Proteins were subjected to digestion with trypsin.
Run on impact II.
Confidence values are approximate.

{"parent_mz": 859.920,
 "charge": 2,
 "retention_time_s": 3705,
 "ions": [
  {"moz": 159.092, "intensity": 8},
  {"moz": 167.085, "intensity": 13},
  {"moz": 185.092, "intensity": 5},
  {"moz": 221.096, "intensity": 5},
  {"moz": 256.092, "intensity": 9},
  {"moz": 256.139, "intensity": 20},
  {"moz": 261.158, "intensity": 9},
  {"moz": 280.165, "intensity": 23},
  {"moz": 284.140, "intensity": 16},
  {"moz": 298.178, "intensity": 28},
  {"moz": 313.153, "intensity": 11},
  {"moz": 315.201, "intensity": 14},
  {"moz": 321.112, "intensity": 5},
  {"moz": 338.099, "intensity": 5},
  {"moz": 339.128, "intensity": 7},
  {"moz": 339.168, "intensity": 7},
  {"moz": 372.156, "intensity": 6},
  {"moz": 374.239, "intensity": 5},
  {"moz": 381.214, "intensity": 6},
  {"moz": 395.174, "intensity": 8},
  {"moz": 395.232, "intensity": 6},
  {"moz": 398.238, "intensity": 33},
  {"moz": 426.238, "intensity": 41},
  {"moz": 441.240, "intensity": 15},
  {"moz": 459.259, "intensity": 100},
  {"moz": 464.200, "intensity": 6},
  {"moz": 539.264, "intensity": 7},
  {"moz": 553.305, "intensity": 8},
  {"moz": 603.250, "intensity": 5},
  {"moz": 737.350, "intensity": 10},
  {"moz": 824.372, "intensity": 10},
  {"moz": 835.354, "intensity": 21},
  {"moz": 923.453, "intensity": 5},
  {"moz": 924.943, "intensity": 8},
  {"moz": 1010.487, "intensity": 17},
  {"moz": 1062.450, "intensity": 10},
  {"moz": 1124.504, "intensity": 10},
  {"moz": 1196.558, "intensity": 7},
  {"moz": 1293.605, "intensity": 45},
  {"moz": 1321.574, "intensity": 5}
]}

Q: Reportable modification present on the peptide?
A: None to report.

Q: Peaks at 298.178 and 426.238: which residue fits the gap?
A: For a gap of 128.060, the match is glutamine (Q), with residue mass 128.059.

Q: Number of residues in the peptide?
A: Its length is 16 residues.

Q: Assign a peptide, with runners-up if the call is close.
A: PSLQPWSVSYDPGSAK - very strong

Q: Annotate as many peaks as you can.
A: imm W = 159.092, b2-H2O = 167.085, b2 = 185.092, b3-H2O = 280.165, internal PW = 284.140, b3 = 298.178, internal PGSA = 313.153, b4 = 426.238, y5-H2O = 441.240, y5 = 459.259, y7 = 737.350, y8 = 824.372, y9 = 923.453, y10 = 1010.487, y11 = 1196.558, y12 = 1293.605

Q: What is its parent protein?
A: Carbonic anhydrase 3 (Ca3, P14141), residues 42 to 57.

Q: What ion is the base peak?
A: The identity of the m/z 459.259 peak is y5: the last 5 residues (PGSAK), charge 1+.